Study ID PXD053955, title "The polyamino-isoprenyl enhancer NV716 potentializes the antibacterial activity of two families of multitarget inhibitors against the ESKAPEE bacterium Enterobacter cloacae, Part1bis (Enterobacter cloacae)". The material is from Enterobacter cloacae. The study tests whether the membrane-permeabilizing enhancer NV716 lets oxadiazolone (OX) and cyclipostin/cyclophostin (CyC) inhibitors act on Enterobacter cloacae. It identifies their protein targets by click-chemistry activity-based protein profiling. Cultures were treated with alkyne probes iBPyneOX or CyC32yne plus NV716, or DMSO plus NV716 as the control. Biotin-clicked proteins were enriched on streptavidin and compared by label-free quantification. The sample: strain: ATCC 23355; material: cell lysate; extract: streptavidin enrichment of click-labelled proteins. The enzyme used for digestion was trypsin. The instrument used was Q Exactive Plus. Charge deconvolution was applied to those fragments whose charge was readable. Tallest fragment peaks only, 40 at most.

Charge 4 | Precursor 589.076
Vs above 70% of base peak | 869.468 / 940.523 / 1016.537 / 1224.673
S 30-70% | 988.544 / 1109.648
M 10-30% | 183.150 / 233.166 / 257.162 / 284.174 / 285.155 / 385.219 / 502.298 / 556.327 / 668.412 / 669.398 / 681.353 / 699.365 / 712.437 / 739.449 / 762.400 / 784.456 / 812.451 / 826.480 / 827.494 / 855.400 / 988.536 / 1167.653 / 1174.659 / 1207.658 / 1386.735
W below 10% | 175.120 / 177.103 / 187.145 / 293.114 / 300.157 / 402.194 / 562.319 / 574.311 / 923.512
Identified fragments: b9 at 1016.537 | b8 at 869.468 | y13 at 1224.673 | y9 at 940.523 | a9 at 988.544 | y8 at 826.480 | y6 at 668.412 | y7 at 739.449 | b6 at 699.365 | a7 at 784.456 | y3 at 385.219 | b6-H2O at 681.353 | b7 at 812.451 | y12 at 1167.653 | y2 at 284.174 | y13-NH3 at 1207.658 | int. GIN at 285.155 | b3 at 402.194
Peptide call: MNRPLSLGFIGGGINSAIGLTHK, 0.99
Modified residues: none; Elemental formula: C104H173N31O29S; Monoisotopic mass: 2352.2736 Da; Intensity explained: 67%; Bonds covered: 13 of 22; Protein match: Gfo/Idh/MocA family oxidoreductase (HWQ14_13500, A0A7H8UFD8); Taxon: Enterobacter cloacae; Neutral mass: 2352.275 Da